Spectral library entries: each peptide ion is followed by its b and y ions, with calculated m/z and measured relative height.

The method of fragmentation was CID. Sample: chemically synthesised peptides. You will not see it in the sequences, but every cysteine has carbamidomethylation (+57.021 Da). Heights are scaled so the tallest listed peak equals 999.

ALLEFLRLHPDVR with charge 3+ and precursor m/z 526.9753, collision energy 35
175.12	20	y1
185.13	60	b2
243.64	40	y4(2+)
274.19	569	y2
298.21	30	b3
422.26	10	b7(2+)
427.26	20	b4
446.76	20	y7(2+)
486.27	230	y4
503.30	160	y8(2+)
547.33	200	b9(2+)
574.32	10	b5
576.84	210	y9(2+)
623.33	20	y5
641.36	390	y10(2+)
653.37	959	b11(2+)
697.90	999	y11(2+)
702.90	10	b12(2+)
736.41	10	y6
754.44	20	y12(2+)
843.51	20	b7
956.59	50	b8
1093.65	10	b9

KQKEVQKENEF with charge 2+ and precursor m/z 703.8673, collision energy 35
257.16	90	b2
385.26	70	b3
409.17	20	y3
435.26	30	b7(2+)
447.22	20	y7(2+)
514.30	70	b4
538.21	30	y4
556.81	250	b9(2+)
575.79	90	y9(2+)
613.37	270	b5
621.33	999	b10(2+)
639.82	210	y10(2+)
666.31	330	y5
741.43	140	b6
794.37	200	y6
869.52	310	b7
893.44	200	y7
998.56	170	b8
1022.48	170	y8
1112.61	20	b9
1150.57	330	y9
1278.63	40	y10

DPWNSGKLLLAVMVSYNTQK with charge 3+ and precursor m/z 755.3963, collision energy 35
275.17	40	y2
327.17	30	y5(2+)
370.68	10	y6(2+)
376.22	130	y3
393.18	40	b7(2+)
399.17	50	b3
420.22	20	y7(2+)
449.72	30	b8(2+)
485.74	160	y8(2+)
490.26	200	y4
506.27	20	b9(2+)
513.21	60	b4
535.27	60	y9(2+)
562.81	100	b10(2+)
570.79	70	y10(2+)
598.33	709	b11(2+)
600.24	110	b5
627.33	110	y11(2+)
647.86	969	b12(2+)
653.33	639	y5
657.26	170	b6
683.87	110	y12(2+)
713.38	999	b13(2+)
740.36	899	y6
762.92	90	b14(2+)
785.36	100	b7
804.46	70	y14(2+)
806.43	599	b15(2+)
832.97	80	y15(2+)
839.43	539	y7
876.49	80	y16(2+)
887.96	50	b16(2+)
898.44	90	b8
933.51	40	y17(2+)
944.98	140	b17(2+)
970.47	370	y8
995.51	150	b18(2+)
1011.53	310	b9
1026.55	90	y18(2+)
1059.54	290	b19(2+)
1069.53	110	y9
1075.08	20	y19(2+)
1124.61	60	b10
1140.57	80	y10
1195.65	100	b11
1253.66	20	y11
1294.72	80	b12

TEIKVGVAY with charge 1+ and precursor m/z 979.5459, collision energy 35
344.18	80	b3
472.28	110	b4
508.28	40	y5
571.34	519	b5
628.37	160	b6
636.37	230	y6
727.43	919	b7
749.46	430	y7
798.47	999	b8

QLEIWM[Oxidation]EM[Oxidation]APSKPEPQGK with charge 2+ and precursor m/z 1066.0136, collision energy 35
429.25	350	y4
655.34	450	y6
670.36	100	b5
783.44	200	y7
817.39	100	b6
824.38	200	y14(2+)
851.89	50	b14(2+)
870.47	150	y8
880.92	300	y15(2+)
900.42	200	b15(2+)
945.44	250	y16(2+)
946.43	150	b7
964.45	100	b16(2+)
967.52	949	y9
992.96	849	b17(2+)
1001.98	849	y17(2+)
1038.56	999	y10
1093.47	50	b8
1164.51	250	b9
1185.59	250	y11
1314.64	200	y12
1461.67	200	y13
1476.69	100	b12
1647.75	200	y14
1702.78	200	b14

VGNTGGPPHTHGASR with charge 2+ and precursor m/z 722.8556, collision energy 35
262.15	129	y2
333.19	97	y3
372.19	64	b4
383.19	32	y7(2+)
390.21	709	y4
480.24	580	y9(2+)
486.23	32	b6
508.75	129	y10(2+)
527.27	999	y5
528.25	258	b11(2+)
537.27	64	y11(2+)
587.79	548	y12(2+)
628.32	774	y6
635.80	322	b14(2+)
644.81	322	y13(2+)
673.32	387	y14(2+)
680.34	64	b8
765.38	290	y7
817.40	387	b9
862.43	677	y8
918.44	548	b10
959.48	902	y9
1016.50	387	y10
1055.50	451	b11
1073.52	483	y11
1112.52	129	b12
1174.57	32	y12
1183.56	193	b13
1270.59	161	b14
1288.61	97	y13

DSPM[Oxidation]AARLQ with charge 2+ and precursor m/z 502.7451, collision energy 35
260.16	40	y2
401.72	999	y7(2+)
416.26	70	y3
429.71	20	b8(2+)
445.23	20	y8(2+)
447.15	10	b4
487.30	50	y4
518.19	20	b5
558.34	40	y5
589.23	40	b6
705.37	10	y6
745.33	50	b7
802.42	20	y7
858.41	40	b8

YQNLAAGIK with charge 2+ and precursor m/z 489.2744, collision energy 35
147.11	20	y1
260.20	10	y2
292.13	390	b2
317.22	50	y3
388.26	60	y4
406.17	60	b3
407.74	50	y8(2+)
459.29	130	y5
519.26	40	b4
572.38	100	y6
590.29	20	b5
661.33	10	b6
686.42	999	y7
718.35	20	b7
814.48	70	y8
831.44	40	b8

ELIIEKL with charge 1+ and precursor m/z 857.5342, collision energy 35
243.13	210	b2
260.20	150	y2
356.22	999	b3
389.24	350	y3
469.30	460	b4
502.32	270	y4
598.34	969	b5
615.41	949	y5
726.44	839	b6
728.49	30	y6

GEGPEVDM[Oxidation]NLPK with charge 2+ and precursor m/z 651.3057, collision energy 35
244.09	310	b3
357.25	30	y3
470.19	30	b5
471.29	40	y4
529.76	490	y9(2+)
558.27	999	y10(2+)
569.26	130	b6
618.33	110	y5
684.28	30	b7
733.35	470	y6
831.32	20	b8
832.42	160	y7
945.36	10	b9
961.47	40	y8
1058.45	230	b10
1115.54	40	y10

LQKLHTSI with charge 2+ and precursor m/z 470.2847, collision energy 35
219.13	160	y2
229.12	529	y4(2+)
242.15	549	b2
320.18	100	y3
349.71	40	y6(2+)
361.22	110	b6(2+)
370.24	70	b3
404.74	749	b7(2+)
413.74	629	y7(2+)
457.24	180	y4
483.33	100	b4
570.32	240	y5
620.39	280	b5
698.42	999	y6
721.44	180	b6
808.47	50	b7
826.48	110	y7

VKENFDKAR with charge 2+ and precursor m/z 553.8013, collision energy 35
175.12	113	y1
228.17	175	b2
246.16	51	y2
357.21	185	b3
367.18	21	b6(2+)
374.25	515	y3
375.70	155	y6(2+)
431.23	175	b7(2+)
440.22	268	y7(2+)
466.75	21	b8(2+)
471.26	31	b4
489.28	206	y4
504.27	453	y8(2+)
618.32	41	b5
636.35	124	y5
733.35	463	b6
750.39	443	y6
861.45	144	b7
879.43	999	y7
932.48	93	b8